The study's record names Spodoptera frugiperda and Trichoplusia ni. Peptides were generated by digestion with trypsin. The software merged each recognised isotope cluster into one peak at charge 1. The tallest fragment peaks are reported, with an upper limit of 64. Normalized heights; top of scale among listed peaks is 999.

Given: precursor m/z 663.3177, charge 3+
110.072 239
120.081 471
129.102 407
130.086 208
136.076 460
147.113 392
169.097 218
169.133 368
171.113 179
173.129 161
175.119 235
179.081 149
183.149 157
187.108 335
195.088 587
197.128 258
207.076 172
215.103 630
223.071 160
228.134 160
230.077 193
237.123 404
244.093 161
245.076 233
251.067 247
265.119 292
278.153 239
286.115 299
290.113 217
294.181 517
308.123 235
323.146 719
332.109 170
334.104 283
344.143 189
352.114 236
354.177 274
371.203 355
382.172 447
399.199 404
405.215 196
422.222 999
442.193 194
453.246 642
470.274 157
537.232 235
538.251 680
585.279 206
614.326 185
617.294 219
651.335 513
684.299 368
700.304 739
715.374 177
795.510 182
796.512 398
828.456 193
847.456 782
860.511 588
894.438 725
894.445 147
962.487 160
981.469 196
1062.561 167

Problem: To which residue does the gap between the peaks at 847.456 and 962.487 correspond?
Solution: The spacing of 115.031 matches aspartate (D), whose residue mass is 115.027.

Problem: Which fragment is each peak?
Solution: y1 +K 147.113 | y2 +F 294.181 | y4 +N(+0.98)E 538.251 | y5 +L 651.335 | y7 +PV 847.456 | y8 +D 962.487 | b2 +GH 195.088 | b3 +Q 323.146 | b5 +VY 585.279 | b6 +D 700.304 | y1-H2O 129.102 | y1-NH3 130.086 | y3-H2O 405.215 | internal-DPTQ 442.193 | immonium H 110.072 | immonium F 120.081 | immonium Y 136.076

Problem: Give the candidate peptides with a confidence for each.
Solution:
#1 GHQVYDPTQDPVLN(+0.98)EFK - 0.98

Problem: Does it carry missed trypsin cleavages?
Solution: It has none.

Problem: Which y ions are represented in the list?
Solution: y1, y2, y4, y5, y7 and y8.

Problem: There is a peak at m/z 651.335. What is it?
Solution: The annotation at m/z 651.335 is y5, which stands for the last 5 residues (LNEFK), charge 1+.

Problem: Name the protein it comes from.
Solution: Probable rRNA-processing protein EBP2 homolog (LOC118262079, A0A9R0CTQ3, Spodoptera frugiperda), residues 100 to 116; the same sequence is also encoded elsewhere (other genes: 1).